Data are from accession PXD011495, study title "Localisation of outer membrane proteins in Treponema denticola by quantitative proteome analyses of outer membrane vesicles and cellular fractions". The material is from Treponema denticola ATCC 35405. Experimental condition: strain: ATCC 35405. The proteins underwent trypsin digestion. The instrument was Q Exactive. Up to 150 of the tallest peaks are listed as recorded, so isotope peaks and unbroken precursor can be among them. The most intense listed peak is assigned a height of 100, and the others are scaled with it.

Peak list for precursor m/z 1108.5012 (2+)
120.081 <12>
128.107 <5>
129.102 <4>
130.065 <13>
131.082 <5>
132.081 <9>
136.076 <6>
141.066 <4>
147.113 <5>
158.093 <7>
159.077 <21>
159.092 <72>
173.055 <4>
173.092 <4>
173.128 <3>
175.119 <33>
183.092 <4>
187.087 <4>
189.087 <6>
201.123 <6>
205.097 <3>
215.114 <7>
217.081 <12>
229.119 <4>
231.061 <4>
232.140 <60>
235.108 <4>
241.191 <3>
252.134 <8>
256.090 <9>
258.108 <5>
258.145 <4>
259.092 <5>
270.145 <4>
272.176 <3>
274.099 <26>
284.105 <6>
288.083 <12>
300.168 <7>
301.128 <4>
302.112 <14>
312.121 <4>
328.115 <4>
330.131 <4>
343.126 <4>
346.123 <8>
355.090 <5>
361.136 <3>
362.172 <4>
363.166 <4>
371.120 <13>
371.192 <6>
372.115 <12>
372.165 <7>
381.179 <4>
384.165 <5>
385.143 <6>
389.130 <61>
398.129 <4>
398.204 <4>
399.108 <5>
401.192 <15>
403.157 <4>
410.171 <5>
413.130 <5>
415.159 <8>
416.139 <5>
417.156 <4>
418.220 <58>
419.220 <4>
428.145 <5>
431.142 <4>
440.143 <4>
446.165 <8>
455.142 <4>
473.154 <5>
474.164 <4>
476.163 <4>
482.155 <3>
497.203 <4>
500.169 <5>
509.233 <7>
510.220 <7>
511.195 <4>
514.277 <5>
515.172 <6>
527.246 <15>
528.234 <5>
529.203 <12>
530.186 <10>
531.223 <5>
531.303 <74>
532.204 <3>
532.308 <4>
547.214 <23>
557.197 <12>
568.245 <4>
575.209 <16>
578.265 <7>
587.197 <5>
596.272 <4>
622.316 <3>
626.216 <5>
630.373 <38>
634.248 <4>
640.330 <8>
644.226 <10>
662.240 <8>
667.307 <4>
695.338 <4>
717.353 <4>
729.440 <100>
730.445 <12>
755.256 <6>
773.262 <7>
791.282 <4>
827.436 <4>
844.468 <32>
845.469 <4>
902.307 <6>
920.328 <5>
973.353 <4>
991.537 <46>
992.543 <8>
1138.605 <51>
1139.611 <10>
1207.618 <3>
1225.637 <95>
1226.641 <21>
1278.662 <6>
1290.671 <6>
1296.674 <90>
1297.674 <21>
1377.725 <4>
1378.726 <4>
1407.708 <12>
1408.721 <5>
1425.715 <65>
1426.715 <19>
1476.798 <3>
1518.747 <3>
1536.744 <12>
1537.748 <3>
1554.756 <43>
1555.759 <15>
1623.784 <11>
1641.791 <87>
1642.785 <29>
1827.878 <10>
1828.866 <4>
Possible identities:
- TGDDWSEEASFFDVVLWGR (confident, 99%)
PTMs: none
Calculated mass: 2214.9858 Da
Precursor mass error: +0.9 ppm
Explained intensity: 78%
Bonds covered: 16 of 18
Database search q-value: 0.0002
Taxon: Treponema denticola
Precursor neutral mass: 2214.988 Da
Order not fixed by the main ion series: T1-G2
Interpreted peaks: imm(F) = 120.081; a2 = 131.082; b2-18 = 141.066; y1-17 = 158.093; b2 = 159.077; imm(W) = 159.092; GD internal = 173.055; y1 = 175.119; SE-28 internal = 189.087; y2-17 = 215.114; SE internal = 217.081; DD internal = 231.061; y2 = 232.140; SF internal = 235.108; b3-18 = 256.090; EE internal = 259.092; GDD internal = 288.083; DW internal = 302.112; EEA-18 internal = 312.121; SEE-18 internal = 328.115; EEA internal = 330.131; SEE internal = 346.123; a4 = 361.136; FDV internal = 362.172; b4-18 = 371.120; b4 = 389.130; y3-17 = 401.192; FFD internal = 410.171; y3 = 418.220; y3 M+1 = 419.220; GDDW internal = 474.164; SFFD internal = 497.203; y4-17 = 514.277; y4 = 531.303; WSEE internal = 532.204; y4 M+1 = 532.308; a5 = 547.214; b5-18 = 557.197; b5 = 575.209; y5 = 630.373; a6 = 634.248; y11-17^2+ = 640.330; b6-18 = 644.226; b6 = 662.240; y6 = 729.440; y6 M+1 = 730.445; b7 = 791.282; y7-17 = 827.436; y7 = 844.468; y7 M+1 = 845.469; b8 = 920.328; b9-18 = 973.353; y8 = 991.537; y8 M+1 = 992.543; y9 = 1138.605; y9 M+1 = 1139.611; y10-18 = 1207.618; y10 = 1225.637; y10 M+1 = 1226.641; y11-18 = 1278.662; y11 = 1296.674; y11 M+1 = 1297.674; y12-18 = 1407.708; y12-18 M+1 = 1408.721; y12 = 1425.715; y12 M+1 = 1426.715; y13-18 = 1536.744; y13-18 M+1 = 1537.748; y13 = 1554.756; y13 M+1 = 1555.759; y14-18 = 1623.784; y14 = 1641.791; y14 M+1 = 1642.785; y15 = 1827.878